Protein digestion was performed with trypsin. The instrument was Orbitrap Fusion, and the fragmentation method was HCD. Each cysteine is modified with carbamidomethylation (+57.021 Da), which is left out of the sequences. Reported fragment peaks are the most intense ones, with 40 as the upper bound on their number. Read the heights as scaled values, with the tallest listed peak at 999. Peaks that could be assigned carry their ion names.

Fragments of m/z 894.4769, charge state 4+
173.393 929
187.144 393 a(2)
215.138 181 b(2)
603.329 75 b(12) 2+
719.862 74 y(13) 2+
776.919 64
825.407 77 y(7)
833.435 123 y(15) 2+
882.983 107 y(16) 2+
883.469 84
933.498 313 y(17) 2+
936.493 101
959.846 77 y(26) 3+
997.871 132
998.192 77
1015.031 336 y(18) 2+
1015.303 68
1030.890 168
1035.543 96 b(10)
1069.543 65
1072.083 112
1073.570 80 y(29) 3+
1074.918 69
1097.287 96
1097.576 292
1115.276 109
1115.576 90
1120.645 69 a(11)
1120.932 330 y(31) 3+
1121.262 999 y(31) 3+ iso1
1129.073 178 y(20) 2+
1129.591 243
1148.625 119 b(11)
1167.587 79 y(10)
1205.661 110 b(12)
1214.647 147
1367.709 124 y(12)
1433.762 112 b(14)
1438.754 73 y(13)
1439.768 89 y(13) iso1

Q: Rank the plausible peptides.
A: TLAAEVIAHELGLDLYTVNLATVVDKYVGETEK
Est. probability: 0.99

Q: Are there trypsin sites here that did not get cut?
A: Cleavage was missed after K26, for a total of 1.

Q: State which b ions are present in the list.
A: b2, b10, b11, b12 and b14.

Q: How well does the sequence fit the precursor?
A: The m/z should be 894.4777 in theory, so the error is -0.9 ppm.